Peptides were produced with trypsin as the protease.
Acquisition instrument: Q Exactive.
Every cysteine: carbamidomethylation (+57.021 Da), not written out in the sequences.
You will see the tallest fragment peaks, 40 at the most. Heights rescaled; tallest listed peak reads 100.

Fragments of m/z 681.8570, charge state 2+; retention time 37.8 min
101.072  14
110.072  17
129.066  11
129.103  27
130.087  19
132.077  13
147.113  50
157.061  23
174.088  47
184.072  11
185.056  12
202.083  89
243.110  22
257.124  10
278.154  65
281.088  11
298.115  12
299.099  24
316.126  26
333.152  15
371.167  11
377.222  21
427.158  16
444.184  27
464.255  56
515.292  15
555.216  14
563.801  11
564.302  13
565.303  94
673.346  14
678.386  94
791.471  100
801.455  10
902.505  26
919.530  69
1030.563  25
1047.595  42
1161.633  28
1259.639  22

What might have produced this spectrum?
NSNQQLLTSVMK
ID confidence: 0.99
Other contenders: -

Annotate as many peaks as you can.
101.072 (immonium Q) | 129.103 (y1-H2O) | 130.087 (y1-NH3) | 147.113 (y1) | 174.088 (a2) | 184.072 (b2-H2O) | 185.056 (b2-NH3) | 202.083 (b2) | 243.110 (NQ internal) | 257.124 (QQ internal) | 278.154 (y2) | 298.115 (b3-H2O) | 299.099 (b3-NH3) | 316.126 (b3) | 371.167 (NQQ internal) | 377.222 (y3) | 427.158 (b4-NH3) | 444.184 (b4) | 464.255 (y4) | 515.292 (y9-H2O^2) | 555.216 (b5-NH3) | 565.303 (y5) | 673.346 (p-NH3^2) | 678.386 (y6) | 791.471 (y7) | 902.505 (y8-NH3) | 919.530 (y8) | 1030.563 (y9-NH3) | 1047.595 (y9) | 1161.633 (y10)